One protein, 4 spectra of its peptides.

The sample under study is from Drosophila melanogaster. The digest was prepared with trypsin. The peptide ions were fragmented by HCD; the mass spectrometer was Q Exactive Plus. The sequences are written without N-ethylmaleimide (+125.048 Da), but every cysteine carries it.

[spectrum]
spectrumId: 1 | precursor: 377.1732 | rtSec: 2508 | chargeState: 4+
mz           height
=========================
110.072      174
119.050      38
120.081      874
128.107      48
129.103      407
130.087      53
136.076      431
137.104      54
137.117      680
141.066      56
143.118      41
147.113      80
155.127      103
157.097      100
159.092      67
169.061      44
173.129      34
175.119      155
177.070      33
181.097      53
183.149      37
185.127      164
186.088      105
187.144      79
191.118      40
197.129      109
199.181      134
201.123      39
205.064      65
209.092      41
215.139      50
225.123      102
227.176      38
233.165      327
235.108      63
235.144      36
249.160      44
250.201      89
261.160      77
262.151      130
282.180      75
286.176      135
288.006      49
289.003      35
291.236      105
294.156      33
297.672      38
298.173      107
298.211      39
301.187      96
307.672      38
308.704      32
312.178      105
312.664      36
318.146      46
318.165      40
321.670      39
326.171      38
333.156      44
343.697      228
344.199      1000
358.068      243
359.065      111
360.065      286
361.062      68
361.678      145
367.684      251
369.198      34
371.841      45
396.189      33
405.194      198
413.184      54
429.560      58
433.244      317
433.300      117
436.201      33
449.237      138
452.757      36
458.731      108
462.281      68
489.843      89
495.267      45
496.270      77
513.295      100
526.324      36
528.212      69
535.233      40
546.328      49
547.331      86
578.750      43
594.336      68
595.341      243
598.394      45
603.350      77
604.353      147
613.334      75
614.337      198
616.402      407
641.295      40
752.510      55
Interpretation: ANFSNYSSWHHR [high, 99%]
Ion assignments: {"110.072": "imm. H", "120.081": "imm. F", "136.076": "imm. Y", "159.092": "imm. W", "169.061": "b2-17", "175.119": "y1", "186.088": "b2", "225.123": "y3^2", "312.178": "y2", "318.165": "y4^2", "333.156": "b3", "361.678": "y5^2", "396.189": "y6-18^2", "405.194": "y6^2", "449.237": "y3", "535.233": "y8-17^2", "578.750": "y9-17^2"}

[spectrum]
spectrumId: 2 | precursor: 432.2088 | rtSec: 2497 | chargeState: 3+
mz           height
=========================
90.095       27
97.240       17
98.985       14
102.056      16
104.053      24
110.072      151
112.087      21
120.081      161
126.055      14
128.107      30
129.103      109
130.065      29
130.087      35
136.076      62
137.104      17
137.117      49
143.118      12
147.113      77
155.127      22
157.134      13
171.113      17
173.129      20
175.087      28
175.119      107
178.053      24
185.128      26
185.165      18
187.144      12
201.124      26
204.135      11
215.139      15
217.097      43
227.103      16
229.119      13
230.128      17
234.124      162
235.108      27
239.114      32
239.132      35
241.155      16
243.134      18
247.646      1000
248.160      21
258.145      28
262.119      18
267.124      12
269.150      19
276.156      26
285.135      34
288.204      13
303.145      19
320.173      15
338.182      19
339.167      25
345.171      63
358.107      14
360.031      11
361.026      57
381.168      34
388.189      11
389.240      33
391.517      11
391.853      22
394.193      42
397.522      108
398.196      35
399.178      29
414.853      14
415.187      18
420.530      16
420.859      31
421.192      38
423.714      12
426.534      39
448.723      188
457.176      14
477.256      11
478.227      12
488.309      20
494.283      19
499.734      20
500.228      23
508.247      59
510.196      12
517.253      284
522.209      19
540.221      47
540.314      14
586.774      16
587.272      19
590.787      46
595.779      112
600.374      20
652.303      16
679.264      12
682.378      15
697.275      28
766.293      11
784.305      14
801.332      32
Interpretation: NFHTWDYRR [high, 99%]
Ion assignments: {"110.072": "imm. H", "112.087": "imm. R-17", "120.081": "imm. F", "136.076": "imm. Y", "175.119": "y1", "234.124": "a2", "239.114": "int(HT)", "239.132": "y3-17^2", "247.646": "y3^2", "262.119": "b2", "285.135": "int(FH)", "320.173": "int(YR)", "345.171": "y7^3", "381.168": "b3-18", "394.193": "y8^3", "398.196": "y5^2", "399.178": "b3", "426.534": "precursor-17^3", "448.723": "y6^2", "477.256": "y3-17", "494.283": "y3", "500.228": "b4", "508.247": "y7-18^2", "517.253": "y7^2", "540.221": "int(HTWD)", "590.787": "y8^2", "784.305": "b6-17", "801.332": "b6"}

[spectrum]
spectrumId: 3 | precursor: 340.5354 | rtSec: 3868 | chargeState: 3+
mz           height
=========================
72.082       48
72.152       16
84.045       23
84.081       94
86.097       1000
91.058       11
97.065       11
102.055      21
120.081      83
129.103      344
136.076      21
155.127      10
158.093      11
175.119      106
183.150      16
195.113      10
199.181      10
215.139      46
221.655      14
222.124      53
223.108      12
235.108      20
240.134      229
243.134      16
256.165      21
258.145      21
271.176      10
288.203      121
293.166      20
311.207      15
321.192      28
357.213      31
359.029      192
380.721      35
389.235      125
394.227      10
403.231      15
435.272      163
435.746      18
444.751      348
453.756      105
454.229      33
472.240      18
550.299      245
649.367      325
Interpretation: LEKVDFLR [high, 99%]
Ion assignments: {"72.082": "imm. V", "84.045": "imm. E-18", "84.081": "imm. K-17", "86.097": "imm. L/I", "102.055": "imm. E", "120.081": "imm. F", "158.093": "y1-17", "175.119": "y1", "215.139": "a2", "240.134": "int(EK-18)", "243.134": "b2", "258.145": "int(EK)", "271.176": "y2-17", "288.203": "y2", "293.166": "b5^2", "357.213": "int(EKV)", "380.721": "y6-17^2", "389.235": "y6^2", "435.272": "y3", "444.751": "y7-18^2", "453.756": "y7^2", "472.240": "int(EKVD)", "550.299": "y4", "649.367": "y5"}

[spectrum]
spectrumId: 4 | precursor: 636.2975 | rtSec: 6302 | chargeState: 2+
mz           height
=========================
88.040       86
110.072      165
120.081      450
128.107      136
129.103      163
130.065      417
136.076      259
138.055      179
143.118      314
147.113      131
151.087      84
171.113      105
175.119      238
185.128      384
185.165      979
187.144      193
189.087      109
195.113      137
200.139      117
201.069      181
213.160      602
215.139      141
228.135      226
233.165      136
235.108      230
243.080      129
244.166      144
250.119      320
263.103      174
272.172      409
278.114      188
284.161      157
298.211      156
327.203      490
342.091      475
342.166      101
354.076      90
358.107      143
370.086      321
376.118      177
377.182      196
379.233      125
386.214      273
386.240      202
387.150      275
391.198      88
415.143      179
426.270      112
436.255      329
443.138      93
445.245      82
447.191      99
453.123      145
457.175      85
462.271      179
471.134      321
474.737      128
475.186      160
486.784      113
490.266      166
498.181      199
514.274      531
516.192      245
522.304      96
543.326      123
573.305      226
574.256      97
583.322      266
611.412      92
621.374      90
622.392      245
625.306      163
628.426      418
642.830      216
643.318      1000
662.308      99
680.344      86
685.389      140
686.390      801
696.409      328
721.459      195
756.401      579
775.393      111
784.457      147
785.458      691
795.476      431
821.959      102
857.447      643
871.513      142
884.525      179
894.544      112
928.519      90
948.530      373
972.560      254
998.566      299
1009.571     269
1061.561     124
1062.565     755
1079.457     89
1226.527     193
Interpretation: CWTLEQNPR [high, 99%]
Ion assignments: {"175.119": "y1", "201.069": "a1", "272.172": "y2", "386.214": "y3", "387.150": "a2", "415.143": "b2", "498.181": "b3-18", "514.274": "y4", "516.192": "b3", "625.306": "y5-18", "643.318": "y5", "756.401": "y6", "857.447": "y7", "1079.457": "b8-18"}

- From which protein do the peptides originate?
  Geranylgeranyl transferase type-2 subunit alpha (RabGGTa, Q9VN77).

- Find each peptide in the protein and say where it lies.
  CWTLEQNPR (146-154), NFHTWDYRR (174-182), ANFSNYSSWHHR (205-216), LEKVDFLR (430-437).

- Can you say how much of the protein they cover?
  Of 515 residues, they cover 38 (7%).